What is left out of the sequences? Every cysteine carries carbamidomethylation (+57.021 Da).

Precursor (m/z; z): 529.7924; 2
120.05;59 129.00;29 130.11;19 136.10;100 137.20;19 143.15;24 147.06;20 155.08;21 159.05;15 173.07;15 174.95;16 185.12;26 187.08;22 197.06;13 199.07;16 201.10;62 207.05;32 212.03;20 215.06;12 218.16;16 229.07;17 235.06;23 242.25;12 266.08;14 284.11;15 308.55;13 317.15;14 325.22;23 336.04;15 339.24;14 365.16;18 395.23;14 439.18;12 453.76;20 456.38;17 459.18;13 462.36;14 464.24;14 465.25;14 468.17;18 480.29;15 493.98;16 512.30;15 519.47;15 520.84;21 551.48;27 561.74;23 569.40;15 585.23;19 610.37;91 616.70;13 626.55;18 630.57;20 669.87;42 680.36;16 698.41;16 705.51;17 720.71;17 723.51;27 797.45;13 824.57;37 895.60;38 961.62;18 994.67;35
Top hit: YATLPNIMK[+8.0142] - 0.99
Mods: a heavy SILAC label on K9
Elemental formula: C42[13C]6H79N9[15N]2O13S
Precursor error: -1.8 ppm
Intensity explained: 20%
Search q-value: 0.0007
Source protein: Electron transfer flavoprotein subunit beta (ETFB, P38117)
Species: Homo sapiens
Measured neutral mass: 1057.570 Da
What each peak is:
610.37  y(5)+
895.60  y(8)+
824.57  y(7)+
207.05  a(2)+
723.51  y(6)+
235.06  b(2)+
520.84  precursor-H2O++
155.08  y(1)+

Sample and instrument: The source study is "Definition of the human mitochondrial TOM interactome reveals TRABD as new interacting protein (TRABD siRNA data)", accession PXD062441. Species sampled: Homo sapiens. Digestion protease: trypsin. The fragmentation method was HCD, and the measurements were made on Orbitrap Ascend. MS2 resolution: low (0.5 m/z tolerance).